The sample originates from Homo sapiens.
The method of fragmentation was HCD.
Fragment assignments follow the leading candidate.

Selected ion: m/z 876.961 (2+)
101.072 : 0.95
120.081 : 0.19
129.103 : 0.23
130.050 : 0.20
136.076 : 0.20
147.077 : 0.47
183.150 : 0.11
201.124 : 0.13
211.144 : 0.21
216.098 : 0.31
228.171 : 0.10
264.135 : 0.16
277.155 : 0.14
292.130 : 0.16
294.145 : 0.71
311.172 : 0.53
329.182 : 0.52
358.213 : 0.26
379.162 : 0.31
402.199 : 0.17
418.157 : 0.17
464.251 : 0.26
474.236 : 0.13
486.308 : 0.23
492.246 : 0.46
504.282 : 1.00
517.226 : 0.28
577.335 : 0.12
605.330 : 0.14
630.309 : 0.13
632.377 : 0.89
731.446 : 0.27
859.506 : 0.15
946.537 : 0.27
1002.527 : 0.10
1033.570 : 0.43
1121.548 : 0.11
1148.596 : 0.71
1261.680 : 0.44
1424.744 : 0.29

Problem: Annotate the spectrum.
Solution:
101.072 imm(Q)
120.081 imm(F)
130.050 y1-NH3
136.076 imm(Y)
147.077 y1
183.150 internal PL-CO
201.124 b2
211.144 internal PL
216.098 internal SQ
228.171 internal VK
264.135 internal QY-CO
277.155 internal YL
292.130 internal QY
294.145 y2
311.172 b3-H2O
329.182 b3
358.213 internal PLF
379.162 internal SQY
402.199 internal SSQV
418.157 internal DSSQ
464.251 a4
474.236 b4-H2O
486.308 internal KPLF
492.246 b4
504.282 y4
577.335 a5
605.330 b5
632.377 y5
731.446 y6
859.506 y7
946.537 y8
1033.570 y9
1121.548 b10
1148.596 y10
1261.680 y11
1424.744 y12

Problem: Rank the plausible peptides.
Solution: LSQYLDSSQVKPLFQ (prob. 99%)

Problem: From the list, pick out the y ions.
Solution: y1, y2, y4, y5, y6, y7, y8, y9, y10, y11 and y12.